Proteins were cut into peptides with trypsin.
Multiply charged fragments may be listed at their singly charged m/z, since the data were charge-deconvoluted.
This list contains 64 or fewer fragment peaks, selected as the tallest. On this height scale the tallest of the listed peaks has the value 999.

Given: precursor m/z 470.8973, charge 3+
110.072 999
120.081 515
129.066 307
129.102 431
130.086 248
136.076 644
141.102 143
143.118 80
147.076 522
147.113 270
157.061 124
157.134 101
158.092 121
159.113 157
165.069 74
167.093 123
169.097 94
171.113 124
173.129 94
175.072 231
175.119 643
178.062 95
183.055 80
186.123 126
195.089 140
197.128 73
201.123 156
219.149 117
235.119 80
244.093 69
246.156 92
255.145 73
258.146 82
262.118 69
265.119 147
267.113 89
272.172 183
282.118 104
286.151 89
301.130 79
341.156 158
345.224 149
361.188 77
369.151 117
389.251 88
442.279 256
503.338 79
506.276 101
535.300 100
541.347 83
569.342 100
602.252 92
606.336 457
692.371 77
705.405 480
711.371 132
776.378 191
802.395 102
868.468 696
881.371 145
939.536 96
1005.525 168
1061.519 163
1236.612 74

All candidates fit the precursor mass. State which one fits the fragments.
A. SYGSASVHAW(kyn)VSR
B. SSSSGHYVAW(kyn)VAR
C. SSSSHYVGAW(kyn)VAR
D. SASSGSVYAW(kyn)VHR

B

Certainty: 0.90
Ion assignments: 175.119 = y(1)+, 246.156 = y(2)+, 345.224 = y(3)+, 535.300 = y(4)+, 606.336 = y(5)+, 705.405 = y(6)+, 868.468 = y(7)+, 1005.525 = y(8)+, 1236.612 = y(11)+, 175.072 = b(2)+, 158.092 = y(1)-NH3+, 157.061 = b(2)-H2O+, 244.093 = b(3)-H2O+, 147.076 = a(2)+, 143.118 = int. VA-CO, 167.093 = int. GH-CO, 171.113 = int. VA, 195.089 = int. GH, 262.118 = int. AW(kyn), 282.118 = int. SGH, 301.130 = int. HY, 361.188 = int. VAW(kyn), 369.151 = int. SSGH, 110.072 = imm. H, 136.076 = imm. Y